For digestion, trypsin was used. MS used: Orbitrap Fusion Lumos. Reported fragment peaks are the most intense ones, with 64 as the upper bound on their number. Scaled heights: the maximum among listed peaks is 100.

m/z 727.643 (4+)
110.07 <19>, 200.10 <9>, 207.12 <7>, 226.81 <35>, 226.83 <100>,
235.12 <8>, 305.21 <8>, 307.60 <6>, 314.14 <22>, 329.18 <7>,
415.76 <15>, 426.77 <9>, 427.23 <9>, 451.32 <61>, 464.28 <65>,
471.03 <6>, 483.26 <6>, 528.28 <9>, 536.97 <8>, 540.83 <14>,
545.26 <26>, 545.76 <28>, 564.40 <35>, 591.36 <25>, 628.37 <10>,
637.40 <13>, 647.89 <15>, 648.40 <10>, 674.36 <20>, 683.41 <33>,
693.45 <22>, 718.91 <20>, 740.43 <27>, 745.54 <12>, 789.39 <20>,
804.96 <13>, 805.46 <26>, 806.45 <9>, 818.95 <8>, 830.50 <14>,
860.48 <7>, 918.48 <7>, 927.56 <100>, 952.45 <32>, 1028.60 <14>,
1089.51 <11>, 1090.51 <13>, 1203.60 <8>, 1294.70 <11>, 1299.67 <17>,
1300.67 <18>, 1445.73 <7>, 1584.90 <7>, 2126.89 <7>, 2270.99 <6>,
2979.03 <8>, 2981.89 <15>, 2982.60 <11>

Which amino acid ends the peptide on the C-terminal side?
Arginine, R.

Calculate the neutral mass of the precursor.
Neutral mass: 2906.543 Da; formula: (m/z − 1.00728) × 4.

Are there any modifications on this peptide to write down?
Yes. Modification entry: a TMTpro tag on the N-terminus and a TMTpro tag on K1.

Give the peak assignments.
y5 (674.36), y6 +D (789.39), y7 +Y (952.45), y8 +H (1089.51), y8++ (545.26), b2++ +[+304.2071]-K[+304.2071]D (426.77), b4++ +LD (540.83), b5++ +T (591.36), b6++ +I (647.89), b7++ +A (683.41), b8++ +N (740.43), b9++ +E (804.96), immonium H (110.07), intact tag (305.21), y8++ M+1 (545.76), y8 M+1 (1090.51)

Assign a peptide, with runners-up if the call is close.
[+304.2071]-K[+304.2071]DLDTIANEPLHYDWEALR
Chance of being right: 99%